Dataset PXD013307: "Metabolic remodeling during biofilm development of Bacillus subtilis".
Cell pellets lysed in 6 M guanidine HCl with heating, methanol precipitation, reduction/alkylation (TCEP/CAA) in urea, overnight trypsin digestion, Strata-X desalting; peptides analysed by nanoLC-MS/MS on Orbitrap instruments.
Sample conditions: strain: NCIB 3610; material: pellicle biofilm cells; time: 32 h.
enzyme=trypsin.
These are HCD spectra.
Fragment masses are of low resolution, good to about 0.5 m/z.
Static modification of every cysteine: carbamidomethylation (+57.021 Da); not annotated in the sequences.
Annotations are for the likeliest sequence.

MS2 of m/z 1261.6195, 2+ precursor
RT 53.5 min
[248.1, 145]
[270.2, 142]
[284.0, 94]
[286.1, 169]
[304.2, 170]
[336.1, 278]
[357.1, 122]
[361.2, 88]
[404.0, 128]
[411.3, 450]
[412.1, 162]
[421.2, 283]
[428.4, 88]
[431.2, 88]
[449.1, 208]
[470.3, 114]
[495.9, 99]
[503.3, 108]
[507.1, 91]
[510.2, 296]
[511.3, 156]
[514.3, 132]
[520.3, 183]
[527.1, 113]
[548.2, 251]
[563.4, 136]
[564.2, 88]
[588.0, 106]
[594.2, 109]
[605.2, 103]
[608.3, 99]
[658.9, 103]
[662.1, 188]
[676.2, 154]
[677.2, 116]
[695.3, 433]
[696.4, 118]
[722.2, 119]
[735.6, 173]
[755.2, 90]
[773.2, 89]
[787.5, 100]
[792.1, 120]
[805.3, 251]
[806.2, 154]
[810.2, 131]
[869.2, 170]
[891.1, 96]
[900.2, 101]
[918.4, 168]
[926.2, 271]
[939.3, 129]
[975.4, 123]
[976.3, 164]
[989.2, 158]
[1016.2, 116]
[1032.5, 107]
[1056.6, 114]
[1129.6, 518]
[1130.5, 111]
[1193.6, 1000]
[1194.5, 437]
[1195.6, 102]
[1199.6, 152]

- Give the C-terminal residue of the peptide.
  R, that is, arginine.

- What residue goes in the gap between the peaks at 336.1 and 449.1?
  The spacing comes out at 113.0. That corresponds to leucine or isoleucine (L/I), residue mass 113.1.

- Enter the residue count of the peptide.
  Residues: 24.

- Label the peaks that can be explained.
  286.1 y2-H2O
304.2 y2
336.1 b3
421.2 a4
431.2 b4-H2O
449.1 b4
520.3 a5
548.2 b5
722.2 y6
805.3 b7
806.2 b7 isotope
918.4 b8
926.2 y8
975.4 b9
1032.5 b10
1129.6 b11
1130.5 b11 isotope
1193.6 y11
1194.5 y11 isotope

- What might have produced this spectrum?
  * YDGLVEQIGGPEAPGIGFAM[+15.9949]SIER - 99%

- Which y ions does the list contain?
  y2, y6, y8 and y11.

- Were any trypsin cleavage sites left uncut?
  Missed cleavages: none.

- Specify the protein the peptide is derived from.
  Histidine--tRNA ligase (hisS, O32039), residues 289 to 312.